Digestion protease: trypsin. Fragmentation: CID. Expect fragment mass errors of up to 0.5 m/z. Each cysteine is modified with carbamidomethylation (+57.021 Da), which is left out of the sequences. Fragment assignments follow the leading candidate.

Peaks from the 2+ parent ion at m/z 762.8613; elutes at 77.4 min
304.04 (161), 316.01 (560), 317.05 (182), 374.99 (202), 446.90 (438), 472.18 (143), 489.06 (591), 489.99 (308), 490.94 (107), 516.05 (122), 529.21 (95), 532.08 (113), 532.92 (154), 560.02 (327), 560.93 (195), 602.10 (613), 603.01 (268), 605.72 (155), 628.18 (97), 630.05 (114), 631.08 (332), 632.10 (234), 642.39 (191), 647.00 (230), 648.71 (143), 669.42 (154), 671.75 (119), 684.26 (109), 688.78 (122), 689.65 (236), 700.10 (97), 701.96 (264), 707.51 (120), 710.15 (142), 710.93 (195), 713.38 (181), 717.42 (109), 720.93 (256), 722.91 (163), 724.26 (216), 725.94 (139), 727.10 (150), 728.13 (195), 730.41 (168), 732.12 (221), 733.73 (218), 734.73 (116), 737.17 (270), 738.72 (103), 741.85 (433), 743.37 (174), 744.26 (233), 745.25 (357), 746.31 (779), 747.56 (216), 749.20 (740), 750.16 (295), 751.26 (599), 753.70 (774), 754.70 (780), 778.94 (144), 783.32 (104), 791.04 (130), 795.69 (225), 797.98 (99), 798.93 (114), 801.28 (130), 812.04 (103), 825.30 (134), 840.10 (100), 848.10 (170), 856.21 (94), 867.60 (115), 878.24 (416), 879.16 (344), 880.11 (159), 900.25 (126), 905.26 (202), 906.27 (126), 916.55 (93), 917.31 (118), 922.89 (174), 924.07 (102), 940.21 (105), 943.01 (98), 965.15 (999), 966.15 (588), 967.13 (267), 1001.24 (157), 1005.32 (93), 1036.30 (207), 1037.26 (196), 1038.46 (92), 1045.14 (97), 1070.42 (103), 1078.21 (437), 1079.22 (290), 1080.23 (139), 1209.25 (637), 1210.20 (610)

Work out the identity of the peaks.
- 304.04: y2
- 316.01: b2
- 374.99: y3
- 446.90: b3
- 489.06: y4
- 532.08: a4
- 560.02: b4
- 602.10: y5
- 603.01: y5 iso1
- 647.00: b5
- 732.12: y6-NH3
- 749.20: y6
- 750.16: y6 iso1
- 753.70: parent-H2O 2+
- 878.24: y7
- 965.15: y8
- 966.15: y8 iso1
- 1036.30: b8
- 1078.21: y9
- 1079.22: y9 iso1
- 1209.25: y10
- 1210.20: y10 iso1

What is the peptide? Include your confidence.
WEMLSEFLNAER, probability 0.99